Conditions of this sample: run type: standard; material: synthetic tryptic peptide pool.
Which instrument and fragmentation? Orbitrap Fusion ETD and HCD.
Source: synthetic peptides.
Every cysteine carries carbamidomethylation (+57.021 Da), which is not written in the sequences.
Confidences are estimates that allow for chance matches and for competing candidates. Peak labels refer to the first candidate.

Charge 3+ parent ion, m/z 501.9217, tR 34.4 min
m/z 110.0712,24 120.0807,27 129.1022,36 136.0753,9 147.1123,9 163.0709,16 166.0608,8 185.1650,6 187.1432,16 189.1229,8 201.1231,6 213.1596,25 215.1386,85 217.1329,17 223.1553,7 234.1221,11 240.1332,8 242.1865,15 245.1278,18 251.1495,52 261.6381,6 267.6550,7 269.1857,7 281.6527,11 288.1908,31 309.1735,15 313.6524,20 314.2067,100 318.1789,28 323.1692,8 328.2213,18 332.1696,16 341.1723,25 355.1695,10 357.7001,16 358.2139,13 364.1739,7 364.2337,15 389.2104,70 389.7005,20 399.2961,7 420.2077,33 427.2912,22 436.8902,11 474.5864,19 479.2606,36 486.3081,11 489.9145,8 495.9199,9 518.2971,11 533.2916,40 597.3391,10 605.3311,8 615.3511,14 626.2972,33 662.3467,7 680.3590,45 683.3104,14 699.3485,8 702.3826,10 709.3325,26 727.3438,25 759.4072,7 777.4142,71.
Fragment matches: 163.0709 (y2 +SG), 420.2077 (y4 +KE), 533.2916 (y5 +L), 680.3590 (y6 +F), 777.4142 (y7 +P), 389.2104 (y7++), 251.1495 (b2 +LH), 364.2337 (b3 +I), 479.2606 (b4 +D), 240.1332 (b4++), 626.2972 (b5 +M[+15.9949]), 313.6524 (b5++), 727.3438 (b6 +T), 364.1739 (b6++), 662.3467 (y6-H2O), 332.1696 (y6-NH3++), 759.4072 (y7-H2O), 709.3325 (b6-H2O), 355.1695 (b6-H2O++), 223.1553 (a2), 699.3485 (a6), 495.9199 (precursor-H2O+++), 217.1329 (internal-PF-CO), 242.1865 (internal-LK), 245.1278 (internal-PF), 358.2139 (internal-PFL), 486.3081 (internal-PFLK), 518.2971 (internal-FLKE), 615.3511 (internal-PFLKE), 702.3826 (internal-PFLKES), 110.0712 (immonium H), 120.0807 (immonium F)
First choice: LHIDM[+15.9949]TPFLKESG (confidence 99%)
Modified residues: oxidation on M5
Share of listed intensity explained: 54%
Bond coverage: 9 of 12
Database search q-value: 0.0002
Neutral mass: 1502.743 Da